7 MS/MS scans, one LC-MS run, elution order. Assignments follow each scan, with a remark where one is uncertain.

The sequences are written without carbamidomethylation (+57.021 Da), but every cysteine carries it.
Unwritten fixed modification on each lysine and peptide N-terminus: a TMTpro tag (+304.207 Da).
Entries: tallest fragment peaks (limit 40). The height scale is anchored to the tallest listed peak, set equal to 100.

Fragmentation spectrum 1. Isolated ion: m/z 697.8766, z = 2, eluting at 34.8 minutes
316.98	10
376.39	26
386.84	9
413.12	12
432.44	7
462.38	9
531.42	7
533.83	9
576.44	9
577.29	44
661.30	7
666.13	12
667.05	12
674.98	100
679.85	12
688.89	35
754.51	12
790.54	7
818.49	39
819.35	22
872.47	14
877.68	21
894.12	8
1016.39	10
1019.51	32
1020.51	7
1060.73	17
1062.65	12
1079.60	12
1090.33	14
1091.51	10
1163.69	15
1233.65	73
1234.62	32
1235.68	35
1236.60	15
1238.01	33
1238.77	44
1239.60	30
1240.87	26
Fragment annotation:
- y5, 577.29
- b5, 818.49
- precursor-18(2+), 688.89
- y9, 1019.51
- b1, 376.39
- y7, 819.35
- b7, 1062.65
- y4, 462.38
- b3, 576.44
- a5, 790.54
- y9 M+1, 1020.51
Possible peptides: {"ATVLES[+27.9949]EGTR": "very low, 30%", "ATVLESEGT[+27.9949]R": "very low, 5%"}
The doubt is over which residue is modified.

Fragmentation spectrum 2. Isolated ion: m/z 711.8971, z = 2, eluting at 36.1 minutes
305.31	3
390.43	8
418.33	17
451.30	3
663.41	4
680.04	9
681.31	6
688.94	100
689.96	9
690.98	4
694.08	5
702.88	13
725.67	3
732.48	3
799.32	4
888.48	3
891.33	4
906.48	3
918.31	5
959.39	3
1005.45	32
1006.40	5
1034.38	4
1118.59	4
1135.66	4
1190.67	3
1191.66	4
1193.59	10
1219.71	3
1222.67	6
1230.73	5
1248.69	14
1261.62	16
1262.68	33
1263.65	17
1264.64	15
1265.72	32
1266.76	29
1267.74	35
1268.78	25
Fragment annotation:
- y11, 1005.45
- b1, 418.33
- b11, 1248.69
- precursor-18(2+), 702.88
- a1, 390.43
- y10, 918.31
- b11-18, 1230.73
- y11 M+1, 1006.40
- b9, 1034.38
- b10, 1135.66
- a4, 663.41
- y8, 732.48
- b7-18, 888.48
- b7, 906.48
Possible peptides: {"LSGT[+27.9949]GSAGATIR": "low, 40%", "LSGTGS[+27.9949]AGATIR": "low, 40%", "LS[+27.9949]GTGSAGATIR": "very low, 5%"}
The doubt is over which residue is modified.

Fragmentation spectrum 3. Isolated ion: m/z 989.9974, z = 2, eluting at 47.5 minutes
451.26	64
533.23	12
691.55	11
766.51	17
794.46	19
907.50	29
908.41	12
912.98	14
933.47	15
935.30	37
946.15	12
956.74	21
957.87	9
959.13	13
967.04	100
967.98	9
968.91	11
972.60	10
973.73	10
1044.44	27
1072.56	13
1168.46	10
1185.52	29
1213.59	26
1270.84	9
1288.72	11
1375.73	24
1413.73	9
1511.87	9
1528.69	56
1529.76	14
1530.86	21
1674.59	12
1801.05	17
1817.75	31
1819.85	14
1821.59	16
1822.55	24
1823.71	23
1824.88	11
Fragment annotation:
- y1, 451.26
- b11, 1528.69
- b6, 907.50
- b8, 1185.52
- y9, 1375.73
- y4, 794.46
- b11 M+1, 1529.76
- y6, 1072.56
- b6 M+1, 908.41
- b2, 533.23
- y8, 1288.72
- b4, 691.55
- b8-17, 1168.46
- b10, 1413.73
Possible peptides: {"NNASTDYDLS[+27.9949]DK": "moderate, 75%", "NNAST[+27.9949]DYDLSDK": "very low, 10%"}
The doubt is over which residue is modified.

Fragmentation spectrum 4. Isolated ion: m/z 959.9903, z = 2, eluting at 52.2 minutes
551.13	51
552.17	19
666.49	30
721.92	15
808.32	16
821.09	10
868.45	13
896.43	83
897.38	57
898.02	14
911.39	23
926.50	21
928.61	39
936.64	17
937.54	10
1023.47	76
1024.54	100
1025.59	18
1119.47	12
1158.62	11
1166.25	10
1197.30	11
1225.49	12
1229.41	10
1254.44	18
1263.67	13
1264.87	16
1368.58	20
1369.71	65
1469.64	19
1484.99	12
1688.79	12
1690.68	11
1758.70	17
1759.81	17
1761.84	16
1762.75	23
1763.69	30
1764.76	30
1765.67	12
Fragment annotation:
- b5, 896.43
- y6, 1023.47
- b5 M+1, 897.38
- b2, 551.13
- y3, 666.49
- y5, 926.50
- y9, 1368.58
- b2 M+1, 552.17
- y8-18, 1263.67
- a8, 1225.49
Possible peptides: {"MDST[+27.9949]EPPYSQK": "very low, 20%", "MDS[+27.9949]TEPPYSQK": "very low, 20%"}
The doubt is over which residue is modified.

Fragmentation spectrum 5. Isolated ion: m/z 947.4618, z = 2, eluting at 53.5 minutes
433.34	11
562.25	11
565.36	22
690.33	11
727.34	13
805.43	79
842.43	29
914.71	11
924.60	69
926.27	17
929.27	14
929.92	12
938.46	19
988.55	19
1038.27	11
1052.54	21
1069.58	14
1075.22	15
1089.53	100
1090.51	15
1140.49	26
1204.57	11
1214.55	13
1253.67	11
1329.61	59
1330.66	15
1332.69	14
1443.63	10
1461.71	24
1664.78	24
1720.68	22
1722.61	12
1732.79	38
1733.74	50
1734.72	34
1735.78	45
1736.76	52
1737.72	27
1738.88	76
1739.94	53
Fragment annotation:
- y9, 1089.53
- b4, 805.43
- b7, 1140.49
- y12, 1461.71
- b6-17, 1052.54
- y8, 988.55
- precursor-18(2+), 938.46
- y9 M+1, 1090.51
- b6, 1069.58
- y11, 1332.69
- b2, 562.25
- b1, 433.34
- y10, 1204.57
- b8, 1253.67
- b3, 690.33
- y12-18, 1443.63
Possible peptides: {"QEQDTYALS[+27.9949]SYTR": "very low, 30%", "QEQDTYALSS[+27.9949]YTR": "very low, 30%", "QEQDTYALSSYT[+27.9949]R": "very low, 25%"}
The doubt is over which residue is modified.

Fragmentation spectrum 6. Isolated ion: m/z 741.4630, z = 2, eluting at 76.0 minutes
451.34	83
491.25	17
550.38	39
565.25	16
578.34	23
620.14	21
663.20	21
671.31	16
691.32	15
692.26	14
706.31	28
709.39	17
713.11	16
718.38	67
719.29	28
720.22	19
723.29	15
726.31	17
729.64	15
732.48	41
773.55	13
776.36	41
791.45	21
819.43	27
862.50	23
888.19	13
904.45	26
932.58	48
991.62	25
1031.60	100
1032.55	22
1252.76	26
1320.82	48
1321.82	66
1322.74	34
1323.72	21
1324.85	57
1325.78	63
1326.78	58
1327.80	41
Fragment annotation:
- b7, 1031.60
- y1, 451.34
- b6, 932.58
- precursor-18(2+), 732.48
- y2, 550.38
- b5, 819.43
- y5, 862.50
- b7 M+1, 1032.55
- y4, 791.45
- b4, 691.32
- y4-18, 773.55
Possible peptides: {"ST[+27.9949]VAQLVK": "low, 45%", "S[+27.9949]TVAQLVK": "low, 45%"}
The doubt is over which residue is modified.

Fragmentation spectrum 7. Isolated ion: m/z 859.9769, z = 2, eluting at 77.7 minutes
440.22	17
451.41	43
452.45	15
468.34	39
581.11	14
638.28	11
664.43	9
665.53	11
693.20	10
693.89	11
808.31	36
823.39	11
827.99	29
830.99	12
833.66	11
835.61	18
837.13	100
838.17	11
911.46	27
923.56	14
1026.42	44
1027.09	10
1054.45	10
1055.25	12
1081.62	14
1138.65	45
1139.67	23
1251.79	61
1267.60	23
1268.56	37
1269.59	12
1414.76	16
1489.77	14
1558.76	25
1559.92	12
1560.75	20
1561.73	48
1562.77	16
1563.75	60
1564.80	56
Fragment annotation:
- y9, 1251.79
- y8, 1138.65
- b7, 1026.42
- y1, 451.41
- b1, 468.34
- b9, 1268.56
- y4, 808.31
- b6, 911.46
- a1, 440.22
- y1 M+1, 452.45
- y5, 923.56
- y7, 1081.62
- b9 M+1, 1269.59
- b3, 638.28
Possible peptides: {"YLGGTDDLT[+27.9949]K": "high, 90%"}
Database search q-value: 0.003 | Order not fixed by the main ion series: G4-T5, L8-T9

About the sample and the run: Species: Mus musculus. Sample details: material: liver; mixed channels: liver from 8 mouse strains (129S1/SvImJ, A/J, C57BL/6J, CAST/EiJ, NOD/ShiLtJ, NZO/HlLtJ, PWK/PhJ, WSB/EiJ). Digested with trypsin. Fragmentation by CID; spectra measured on Orbitrap Eclipse. MS2 resolution: low (0.5 m/z tolerance).